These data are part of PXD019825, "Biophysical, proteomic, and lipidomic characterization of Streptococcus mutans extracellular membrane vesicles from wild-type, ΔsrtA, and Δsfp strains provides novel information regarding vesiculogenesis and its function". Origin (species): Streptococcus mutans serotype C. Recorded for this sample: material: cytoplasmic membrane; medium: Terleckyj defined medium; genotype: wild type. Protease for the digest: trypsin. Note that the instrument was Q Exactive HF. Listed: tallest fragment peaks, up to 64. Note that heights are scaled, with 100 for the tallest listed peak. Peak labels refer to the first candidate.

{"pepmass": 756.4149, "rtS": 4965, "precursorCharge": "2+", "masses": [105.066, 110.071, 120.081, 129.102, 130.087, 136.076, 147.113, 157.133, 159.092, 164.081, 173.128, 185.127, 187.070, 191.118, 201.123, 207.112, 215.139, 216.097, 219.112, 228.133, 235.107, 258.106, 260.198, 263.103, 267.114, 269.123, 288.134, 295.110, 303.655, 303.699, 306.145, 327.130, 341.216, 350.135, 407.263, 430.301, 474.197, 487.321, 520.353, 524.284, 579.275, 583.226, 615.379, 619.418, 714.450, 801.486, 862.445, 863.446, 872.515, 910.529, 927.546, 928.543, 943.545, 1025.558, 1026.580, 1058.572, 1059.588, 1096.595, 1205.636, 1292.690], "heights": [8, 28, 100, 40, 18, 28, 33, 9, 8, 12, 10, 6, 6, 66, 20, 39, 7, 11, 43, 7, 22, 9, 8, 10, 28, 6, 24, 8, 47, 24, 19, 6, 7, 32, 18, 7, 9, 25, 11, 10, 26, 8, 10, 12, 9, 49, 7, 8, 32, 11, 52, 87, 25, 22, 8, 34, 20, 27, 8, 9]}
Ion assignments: 120.081: Imm-F; 129.102: y1-H2O; 130.087: y1-NH3; 136.076: Imm-Y; 147.113: y1; 173.128: a2; 201.123: b2; 260.198: y2; 341.216: internal-QVL; 350.135: internal-ADY; 407.263: y3; 520.353: y4; 619.418: y5; 910.529: y7; 1025.558: y8; 1096.595: y9
Best match: ISSQADYQVLFLK
Confidence: 0.90
Mods: none
Formula: C70H110N16O21
Calculated mass: 1510.8031 Da
Error: +8.0 ppm
Share of listed intensity explained: 31%
Protein's organism: Streptococcus mutans
Measured neutral mass: 1510.815 Da
Residues whose order the peaks leave open: I1-S2, S3-Q4, Y7-Q8